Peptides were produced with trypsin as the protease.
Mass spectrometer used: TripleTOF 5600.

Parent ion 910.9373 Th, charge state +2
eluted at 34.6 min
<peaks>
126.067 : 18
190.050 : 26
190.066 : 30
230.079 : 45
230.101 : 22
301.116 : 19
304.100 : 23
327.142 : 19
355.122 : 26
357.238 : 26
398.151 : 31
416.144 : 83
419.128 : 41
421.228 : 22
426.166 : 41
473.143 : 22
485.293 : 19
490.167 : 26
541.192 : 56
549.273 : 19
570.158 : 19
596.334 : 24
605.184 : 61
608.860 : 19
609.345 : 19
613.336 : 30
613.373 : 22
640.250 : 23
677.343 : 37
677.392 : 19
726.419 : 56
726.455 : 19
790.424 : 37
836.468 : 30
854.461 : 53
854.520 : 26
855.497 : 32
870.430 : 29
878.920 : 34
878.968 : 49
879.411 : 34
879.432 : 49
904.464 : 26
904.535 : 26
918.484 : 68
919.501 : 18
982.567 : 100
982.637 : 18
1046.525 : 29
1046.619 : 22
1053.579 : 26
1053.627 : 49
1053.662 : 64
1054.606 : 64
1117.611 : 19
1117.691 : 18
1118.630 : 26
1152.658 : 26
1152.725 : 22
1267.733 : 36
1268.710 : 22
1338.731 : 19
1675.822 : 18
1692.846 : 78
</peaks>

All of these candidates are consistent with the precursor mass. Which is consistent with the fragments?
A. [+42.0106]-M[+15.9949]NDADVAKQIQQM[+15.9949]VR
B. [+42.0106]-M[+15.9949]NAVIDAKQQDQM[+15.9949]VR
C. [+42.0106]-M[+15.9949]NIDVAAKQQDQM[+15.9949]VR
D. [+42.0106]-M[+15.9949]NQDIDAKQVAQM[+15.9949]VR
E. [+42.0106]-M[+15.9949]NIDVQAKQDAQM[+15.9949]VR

The answer is A. b and y ions that find a matching peak: 13 for A, 4 for B, 4 for C, 5 for D and 4 for E.

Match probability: 99%
Interpreted peaks: {"y3 +M[+15.9949]VR": 421.23, "y4 +Q": 549.27, "y5 +Q": 677.34, "y6 +I": 790.42, "y7 +Q": 918.48, "y8 +K": 1046.62, "y9 +A": 1117.61, "y10^2 +V": 608.86, "b1 +[+42.0106]-M[+15.9949]": 190.05, "b2 +N": 304.10, "b3 +D": 419.13, "b4 +A": 490.17, "b5 +D": 605.18, "y4-CH4SO": 485.29, "y5-CH4SO": 613.34, "y6-CH4SO": 726.42, "y9-CH4SO": 1053.63, "y11-CH4SO": 1267.73, "b3-CH4SO": 355.12, "b4-CH4SO": 426.17, "b4-NH3": 473.14, "b5-CH4SO": 541.19, "int NDA": 301.12, "int NDAD": 416.14, "y7 M+1": 919.50}